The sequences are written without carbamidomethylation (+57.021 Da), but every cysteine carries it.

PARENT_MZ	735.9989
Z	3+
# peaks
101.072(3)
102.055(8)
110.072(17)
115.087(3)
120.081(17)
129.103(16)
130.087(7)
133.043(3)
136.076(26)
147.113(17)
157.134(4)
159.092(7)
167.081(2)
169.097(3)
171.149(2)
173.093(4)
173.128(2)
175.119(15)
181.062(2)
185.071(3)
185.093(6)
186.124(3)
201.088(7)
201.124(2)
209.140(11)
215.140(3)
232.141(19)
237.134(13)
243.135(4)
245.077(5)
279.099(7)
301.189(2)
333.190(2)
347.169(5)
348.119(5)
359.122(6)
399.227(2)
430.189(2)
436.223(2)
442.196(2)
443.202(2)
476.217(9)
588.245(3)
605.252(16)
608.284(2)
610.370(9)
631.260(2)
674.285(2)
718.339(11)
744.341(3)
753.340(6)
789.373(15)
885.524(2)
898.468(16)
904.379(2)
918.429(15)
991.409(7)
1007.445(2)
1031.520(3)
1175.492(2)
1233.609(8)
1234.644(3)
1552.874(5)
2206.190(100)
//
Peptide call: KEEEDICSPSLEALEEN[+0.9840]GR
P(correct): 99%
Mass error: +0.2 ppm
Explained intensity: 29%
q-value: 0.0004
Protein: Paraflagellar rod protein (Tb03.5L5.480, Q580U4)
Location: 100-118
Organism: Trypanosoma brucei
Measured neutral mass: 2204.975 Da
Stretches of unproven order: K1-D5, P9-S10
Fragment matches: 102.055 (imm E); 133.043 (imm C(cam)); 175.119 (y1); 185.093 (b3-H2O^2+); 232.141 (y2); 347.169 (y3); 476.217 (y4); 588.245 (b10^2+); 605.252 (y5); 608.284 (y11^2+); 631.260 (b5); 718.339 (y6); 744.341 (b6); 789.373 (y7); 904.379 (b7); 918.429 (y8); 991.409 (b8); 1007.445 (b18-H2O^2+); 1031.520 (y9); 1175.492 (b10)

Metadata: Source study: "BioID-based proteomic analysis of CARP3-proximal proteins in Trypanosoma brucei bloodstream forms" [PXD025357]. This one is from Trypanosoma brucei. Sample conditions: material: cells; time: bloodstream form. The digestion used trypsin. Instrument for these spectra: Q Exactive. The peak lists were processed by MaxQuant, which moves fragments of known charge to their 1+ m/z.